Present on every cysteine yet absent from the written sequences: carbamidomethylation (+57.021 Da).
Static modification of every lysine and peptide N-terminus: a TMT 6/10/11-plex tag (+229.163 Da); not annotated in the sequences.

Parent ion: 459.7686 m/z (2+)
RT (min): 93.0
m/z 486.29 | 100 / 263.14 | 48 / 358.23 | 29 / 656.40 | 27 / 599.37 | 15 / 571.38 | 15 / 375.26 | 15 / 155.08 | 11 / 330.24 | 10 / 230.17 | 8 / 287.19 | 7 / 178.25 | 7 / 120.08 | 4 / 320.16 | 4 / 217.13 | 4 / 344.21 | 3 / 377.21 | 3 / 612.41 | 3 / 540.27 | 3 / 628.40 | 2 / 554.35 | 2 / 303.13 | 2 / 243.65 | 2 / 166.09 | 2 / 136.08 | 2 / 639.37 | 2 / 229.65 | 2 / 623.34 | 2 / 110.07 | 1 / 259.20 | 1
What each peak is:
166.09 y1
263.14 y2
320.16 y3
287.19 b1
358.23 b2
486.29 b3
599.37 b4
656.40 b5
639.37 b5-NH3
259.20 a1
330.24 a2
571.38 a4
628.40 a5
155.08 internal GP
120.08 imm. F
230.17 cleaved tag
Best match: GAQIGPF
P(correct): 99%
Could also be: n/a
PTMs: only the fixed ones
Cleavages seen: 6 of 6
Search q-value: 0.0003
Termini: one end was not made by the enzyme
Order not shown by the fragments: none

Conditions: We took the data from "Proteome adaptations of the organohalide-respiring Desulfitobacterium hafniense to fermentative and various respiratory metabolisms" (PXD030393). Sample: Desulfitobacterium hafniense DCB-2. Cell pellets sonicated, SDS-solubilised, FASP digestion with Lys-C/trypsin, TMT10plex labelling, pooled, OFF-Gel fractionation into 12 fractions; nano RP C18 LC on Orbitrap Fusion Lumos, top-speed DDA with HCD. Sample details: strain: DCB-2; material: cells; extract: OFF-Gel peptide fraction; fraction: 04. Protease used: trypsin. Instrument: Orbitrap Fusion Lumos, HCD.